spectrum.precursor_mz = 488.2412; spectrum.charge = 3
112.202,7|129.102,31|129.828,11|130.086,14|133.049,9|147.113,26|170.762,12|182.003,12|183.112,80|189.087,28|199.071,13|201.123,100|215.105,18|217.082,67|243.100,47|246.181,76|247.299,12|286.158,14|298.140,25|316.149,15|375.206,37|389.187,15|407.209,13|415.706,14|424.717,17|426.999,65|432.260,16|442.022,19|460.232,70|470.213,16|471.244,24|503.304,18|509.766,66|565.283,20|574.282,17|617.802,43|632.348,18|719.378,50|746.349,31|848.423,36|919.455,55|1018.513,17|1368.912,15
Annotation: 147.11 (y1), 375.21 (y3), 503.30 (y4), 632.35 (y5), 719.38 (y6), 848.42 (y7), 424.72 (y7^2), 919.46 (y8), 460.23 (y8^2), 1018.51 (y9), 509.77 (y9^2), 574.28 (y10^2), 617.80 (y11^2), 316.15 (b3), 129.10 (y1-H2O), 130.09 (y1-NH3), 415.71 (y7-H2O^2), 565.28 (y10-H2O^2), 298.14 (b3-H2O), 201.12 (a2), 189.09 (SE-CO internal), 199.07 (SE-H2O internal), 217.08 (SE internal)
Top candidate: EVSEVAESEKPMK
Assignment confidence: very strong
Mods: none
Calculated mass: 1461.7021 Da
Precursor error: -0.2 ppm
Intensity explained: 61%
Bonds covered: 10 of 12
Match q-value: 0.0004
Residues the ladder does not order: E1-V2, P11-M12

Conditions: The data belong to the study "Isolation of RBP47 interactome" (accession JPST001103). Biological source: Arabidopsis thaliana. Leaf extracts immunoprecipitated with anti-GFP magnetic beads (µMACS), on-bead trypsin digestion, stage-tip desalting; nanoLC C18 (Waters BEH, 25 cm) on Orbitrap Eclipse, DDA HCD, label-free iBAQ quantification in MaxQuant. The sample: material: leaf; extract: anti-GFP immunoprecipitate, on-bead tryptic digest. Digestion protease: trypsin.